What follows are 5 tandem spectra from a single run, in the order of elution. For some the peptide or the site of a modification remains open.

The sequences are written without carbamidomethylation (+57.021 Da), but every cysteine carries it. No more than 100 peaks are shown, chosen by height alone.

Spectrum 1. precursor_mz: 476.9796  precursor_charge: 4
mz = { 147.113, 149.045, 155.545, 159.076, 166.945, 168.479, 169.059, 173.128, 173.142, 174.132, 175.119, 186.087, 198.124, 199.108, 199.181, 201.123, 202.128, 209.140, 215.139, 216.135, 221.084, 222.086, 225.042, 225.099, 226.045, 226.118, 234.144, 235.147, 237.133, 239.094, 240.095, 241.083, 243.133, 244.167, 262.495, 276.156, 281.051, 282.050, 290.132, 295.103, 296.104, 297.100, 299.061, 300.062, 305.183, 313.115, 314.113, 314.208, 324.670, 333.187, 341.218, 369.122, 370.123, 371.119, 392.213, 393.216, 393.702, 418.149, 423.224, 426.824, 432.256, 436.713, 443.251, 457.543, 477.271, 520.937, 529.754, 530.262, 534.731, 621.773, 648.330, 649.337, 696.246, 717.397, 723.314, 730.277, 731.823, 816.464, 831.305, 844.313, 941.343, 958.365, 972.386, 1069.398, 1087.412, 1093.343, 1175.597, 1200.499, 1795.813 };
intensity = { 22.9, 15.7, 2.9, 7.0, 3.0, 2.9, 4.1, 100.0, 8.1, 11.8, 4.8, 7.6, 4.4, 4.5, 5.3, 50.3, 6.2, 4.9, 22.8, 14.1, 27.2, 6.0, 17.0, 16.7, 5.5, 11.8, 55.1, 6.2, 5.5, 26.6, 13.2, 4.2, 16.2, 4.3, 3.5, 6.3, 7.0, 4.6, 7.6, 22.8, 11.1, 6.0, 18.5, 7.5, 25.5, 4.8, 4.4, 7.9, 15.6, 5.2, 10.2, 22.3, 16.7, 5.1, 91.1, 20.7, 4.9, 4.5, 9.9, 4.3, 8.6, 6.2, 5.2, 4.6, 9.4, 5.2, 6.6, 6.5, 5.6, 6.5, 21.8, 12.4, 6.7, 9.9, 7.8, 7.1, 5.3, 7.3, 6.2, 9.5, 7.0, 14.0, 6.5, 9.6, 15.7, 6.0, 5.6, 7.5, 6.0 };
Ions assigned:
147.113 y1
234.144 y2
305.183 y3
392.213 y4
731.823 y13^2
201.123 b2
314.208 b3
443.251 b4
216.135 y2-H2O
723.314 y13-NH3^2
173.128 a2
174.132 a2 13C
202.128 b2 13C
235.147 y2 13C
393.216 y4 13C
Best hit: SLLEGQEDHYNNLSASK
Reliability: probable
Monoisotopic mass: 1903.8912 Da | Explained intensity: 39% | Precursor neutral mass: 1903.889 Da | Order not shown by the fragments: S1-L2, G5-L13

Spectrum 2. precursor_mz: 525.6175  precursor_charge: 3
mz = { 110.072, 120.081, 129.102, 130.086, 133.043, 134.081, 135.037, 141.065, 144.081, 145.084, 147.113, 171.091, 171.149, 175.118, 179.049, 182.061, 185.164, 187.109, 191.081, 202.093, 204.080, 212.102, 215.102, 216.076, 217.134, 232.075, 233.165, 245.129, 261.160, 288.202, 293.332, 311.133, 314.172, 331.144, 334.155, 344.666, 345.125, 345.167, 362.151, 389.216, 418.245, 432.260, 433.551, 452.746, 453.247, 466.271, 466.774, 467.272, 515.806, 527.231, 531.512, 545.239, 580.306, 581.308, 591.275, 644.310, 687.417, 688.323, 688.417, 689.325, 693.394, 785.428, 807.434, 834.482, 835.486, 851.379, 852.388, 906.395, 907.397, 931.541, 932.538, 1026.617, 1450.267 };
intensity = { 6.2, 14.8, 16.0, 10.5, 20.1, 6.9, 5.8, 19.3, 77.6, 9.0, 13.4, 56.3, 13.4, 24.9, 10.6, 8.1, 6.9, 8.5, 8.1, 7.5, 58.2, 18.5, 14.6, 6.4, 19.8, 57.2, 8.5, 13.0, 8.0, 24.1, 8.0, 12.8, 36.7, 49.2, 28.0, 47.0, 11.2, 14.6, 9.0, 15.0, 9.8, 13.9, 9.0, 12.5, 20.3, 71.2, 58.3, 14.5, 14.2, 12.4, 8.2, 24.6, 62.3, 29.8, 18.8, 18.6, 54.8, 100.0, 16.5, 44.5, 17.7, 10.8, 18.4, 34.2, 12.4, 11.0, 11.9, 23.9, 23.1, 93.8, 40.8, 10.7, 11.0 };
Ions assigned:
147.113 y1
687.417 y8
834.482 y9
931.541 y10
466.271 y10^2
515.806 y11^2
232.075 b2
331.144 b3
545.239 b5
644.310 b6
129.102 y1-H2O
130.086 y1-NH3
527.231 b5-H2O
133.043 a1
204.080 a2
314.172 int VVD
120.081 imm F
466.774 y10^2 13C
467.272 y10^2 13C2
688.417 y8 13C
835.486 y9 13C
932.538 y10 13C
Best hit: CAVVDVPFGGAKAGVK
Reliability: probable
Monoisotopic mass: 1573.8286 Da | Explained intensity: 43% | Precursor neutral mass: 1573.831 Da | Order not shown by the fragments: C1-A2, V4-D5, G9-V15

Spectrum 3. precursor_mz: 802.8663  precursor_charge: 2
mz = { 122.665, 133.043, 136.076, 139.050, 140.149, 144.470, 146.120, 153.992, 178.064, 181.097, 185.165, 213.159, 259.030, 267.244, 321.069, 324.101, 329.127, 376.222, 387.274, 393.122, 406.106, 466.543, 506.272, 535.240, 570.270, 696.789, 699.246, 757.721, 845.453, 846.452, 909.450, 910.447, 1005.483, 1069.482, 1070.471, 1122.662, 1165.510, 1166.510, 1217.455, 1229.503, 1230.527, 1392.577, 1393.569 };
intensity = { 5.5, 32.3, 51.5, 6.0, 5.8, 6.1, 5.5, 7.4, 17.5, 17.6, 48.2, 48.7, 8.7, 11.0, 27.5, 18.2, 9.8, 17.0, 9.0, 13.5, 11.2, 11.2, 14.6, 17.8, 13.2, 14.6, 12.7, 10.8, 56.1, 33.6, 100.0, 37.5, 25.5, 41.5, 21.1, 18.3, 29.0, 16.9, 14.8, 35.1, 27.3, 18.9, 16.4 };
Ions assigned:
570.270 y4
909.450 y7
1069.482 y8
535.240 y8^2
1229.503 y9
1392.577 y10
696.789 y10^2
213.159 b2
376.222 b3
506.272 y4-CH4SO
845.453 y7-CH4SO
1005.483 y8-CH4SO
1165.510 y9-CH4SO
185.165 a2
321.069 int CC
324.101 int YC
133.043 imm C(cam)
136.076 imm Y
846.452 y7-CH4SO 13C
910.447 y7 13C
1166.510 y9-CH4SO 13C
1393.569 y10 13C
Best hit: VLYCCPEIFTM[Oxidation]R
Reliability: probable
Monoisotopic mass: 1603.7197 Da | Explained intensity: 74% | Precursor neutral mass: 1603.718 Da | Order not shown by the fragments: V1-L2, P6-I8, F9-R12

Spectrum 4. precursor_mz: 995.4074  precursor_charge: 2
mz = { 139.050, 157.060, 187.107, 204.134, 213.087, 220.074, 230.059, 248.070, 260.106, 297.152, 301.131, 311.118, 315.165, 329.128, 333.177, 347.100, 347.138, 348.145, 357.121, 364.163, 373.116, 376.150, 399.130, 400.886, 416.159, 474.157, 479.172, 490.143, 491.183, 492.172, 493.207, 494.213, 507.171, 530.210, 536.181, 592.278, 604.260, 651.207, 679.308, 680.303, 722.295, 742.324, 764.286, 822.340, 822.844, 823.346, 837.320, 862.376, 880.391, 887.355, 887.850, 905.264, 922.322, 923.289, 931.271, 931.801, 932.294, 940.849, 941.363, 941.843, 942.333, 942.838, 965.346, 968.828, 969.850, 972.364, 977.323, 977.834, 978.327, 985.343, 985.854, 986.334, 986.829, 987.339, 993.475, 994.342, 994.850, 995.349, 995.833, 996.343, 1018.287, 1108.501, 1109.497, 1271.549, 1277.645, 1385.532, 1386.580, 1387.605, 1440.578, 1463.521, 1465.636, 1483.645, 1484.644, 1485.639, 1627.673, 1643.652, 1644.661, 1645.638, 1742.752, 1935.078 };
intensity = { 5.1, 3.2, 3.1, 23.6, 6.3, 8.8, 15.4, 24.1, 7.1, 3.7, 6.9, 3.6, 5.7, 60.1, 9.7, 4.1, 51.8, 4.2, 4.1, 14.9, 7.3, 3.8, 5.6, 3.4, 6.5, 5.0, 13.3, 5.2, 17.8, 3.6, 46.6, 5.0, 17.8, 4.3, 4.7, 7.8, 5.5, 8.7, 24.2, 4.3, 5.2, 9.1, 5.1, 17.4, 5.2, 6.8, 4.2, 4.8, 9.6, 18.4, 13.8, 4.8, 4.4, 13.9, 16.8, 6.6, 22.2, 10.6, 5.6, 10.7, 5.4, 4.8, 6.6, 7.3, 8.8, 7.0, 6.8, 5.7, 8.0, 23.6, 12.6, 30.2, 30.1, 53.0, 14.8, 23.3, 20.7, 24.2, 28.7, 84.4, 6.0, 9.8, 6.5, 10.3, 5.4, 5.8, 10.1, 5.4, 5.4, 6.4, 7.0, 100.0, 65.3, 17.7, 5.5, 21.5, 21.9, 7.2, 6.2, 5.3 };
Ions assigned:
1483.645 y13
742.324 y13^2
1643.652 y14
822.340 y14^2
187.107 b2
347.138 b3
507.171 b4
972.364 b8
1465.636 y13-H2O
329.128 b3-H2O
479.172 a4
822.844 y14^2 13C
823.346 y14^2 13C2
1484.644 y13 13C
1485.639 y13 13C2
1644.661 y14 13C
Best hit: VSCCAHCPNEPSTSPMR
Reliability: possible
Precursor neutral mass: 1988.800 Da

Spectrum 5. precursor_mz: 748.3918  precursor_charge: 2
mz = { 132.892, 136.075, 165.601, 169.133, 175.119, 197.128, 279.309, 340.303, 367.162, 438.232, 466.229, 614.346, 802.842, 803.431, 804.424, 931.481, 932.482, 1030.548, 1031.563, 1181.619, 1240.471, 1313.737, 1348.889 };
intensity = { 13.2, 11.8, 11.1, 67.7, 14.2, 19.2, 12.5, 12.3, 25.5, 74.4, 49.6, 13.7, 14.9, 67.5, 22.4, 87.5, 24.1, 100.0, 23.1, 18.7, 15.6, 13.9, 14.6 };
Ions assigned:
175.119 y1
803.431 y7
931.481 y8
1030.548 y9
367.162 b4
466.229 b5
438.232 a5
169.133 int PV-CO
197.128 int PV
932.482 y8 13C
Best hit: [Gln->pyro-Glu]-QGTPVVQGSLELER
Reliability: probable
Monoisotopic mass: 1494.7678 Da | Explained intensity: 73% | Precursor neutral mass: 1494.769 Da | Order not shown by the fragments: Q1-P4, G8-E13

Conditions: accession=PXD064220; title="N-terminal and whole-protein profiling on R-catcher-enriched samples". Sample origin: Homo sapiens. Experimental condition: material: cell line lysate, R-catcher-enriched proteins; treatment: R-catcher pull-down (N-terminal arginylation binder); extract: whole-protein tryptic digest, high-pH RPLC fractionated; fraction: high-pH fraction 07. Digestion was done with trypsin. The mass spectrometer used was Q Exactive, with HCD as the fragmentation method.